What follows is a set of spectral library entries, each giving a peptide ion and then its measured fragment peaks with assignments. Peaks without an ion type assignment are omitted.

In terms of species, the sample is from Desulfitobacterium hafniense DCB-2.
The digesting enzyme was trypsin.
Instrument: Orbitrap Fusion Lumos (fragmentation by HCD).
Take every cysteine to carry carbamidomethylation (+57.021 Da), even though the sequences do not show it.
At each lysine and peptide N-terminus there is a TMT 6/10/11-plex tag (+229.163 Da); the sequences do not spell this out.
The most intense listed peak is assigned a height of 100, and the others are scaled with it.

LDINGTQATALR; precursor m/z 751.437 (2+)
158.094|12 <y1-NH3>
175.120|47 <y1>
230.172|100 <cleaved tag>
271.179|13 <y2-NH3>
315.262|23 <a1>
343.257|23 <b1>
458.285|99 <b2>
531.329|9 <y5>
571.370|20 <b3>
685.414|20 <b4>
742.434|31 <b5>
742.924|10 <precursor-NH3^2+>
815.488|8 <a6>
817.458|19 <y8>
825.473|13 <b6-H2O>
843.484|26 <b6>
931.502|30 <y9>
971.543|20 <b7>
1042.581|19 <b8>
1044.587|86 <y10>
1125.620|8 <b9-H2O>
1143.628|11 <b9>
1159.614|57 <y11>
1214.665|11 <b10>
Match probability: 0.99